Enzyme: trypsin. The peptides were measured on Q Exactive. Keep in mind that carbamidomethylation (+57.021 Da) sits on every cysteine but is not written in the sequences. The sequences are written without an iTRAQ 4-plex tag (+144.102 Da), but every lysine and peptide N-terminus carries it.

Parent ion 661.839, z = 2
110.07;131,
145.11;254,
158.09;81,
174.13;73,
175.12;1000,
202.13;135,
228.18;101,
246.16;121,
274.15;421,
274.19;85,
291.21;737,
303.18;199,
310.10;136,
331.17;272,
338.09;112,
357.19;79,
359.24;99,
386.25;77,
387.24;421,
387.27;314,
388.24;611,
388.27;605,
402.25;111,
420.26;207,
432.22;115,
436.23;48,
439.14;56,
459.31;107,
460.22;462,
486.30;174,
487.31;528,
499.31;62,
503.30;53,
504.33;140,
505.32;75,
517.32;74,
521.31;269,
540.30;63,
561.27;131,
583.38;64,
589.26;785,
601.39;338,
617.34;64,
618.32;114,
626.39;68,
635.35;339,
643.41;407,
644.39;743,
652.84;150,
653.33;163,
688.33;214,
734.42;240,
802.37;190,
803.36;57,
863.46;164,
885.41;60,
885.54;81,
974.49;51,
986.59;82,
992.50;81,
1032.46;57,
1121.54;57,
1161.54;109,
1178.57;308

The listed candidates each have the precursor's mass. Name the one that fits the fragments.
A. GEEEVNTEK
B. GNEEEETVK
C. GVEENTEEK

Candidate A: GEEEVNTEK. Matched b and y ion counts: 15 for A, 5 for B and 6 for C.

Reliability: 0.99
Annotation: 145.11 intact tag, 174.13 a1, 202.13 b1, 274.19 y1-NH3, 291.21 y1, 303.18 a2, 331.17 b2, 402.25 y2-H2O, 420.26 y2, 432.22 a3, 460.22 b3, 503.30 y3-H2O, 521.31 y3, 561.27 a4, 589.26 b4, 617.34 y4-H2O, 618.32 y4-NH3, 635.35 y4, 652.84 precursor-H2O++, 653.33 precursor-NH3++, 688.33 b5, 734.42 y5, 802.37 b6, 863.46 y6, 885.41 b7-H2O, 974.49 y7-H2O, 992.50 y7, 1032.46 b8, 1121.54 y8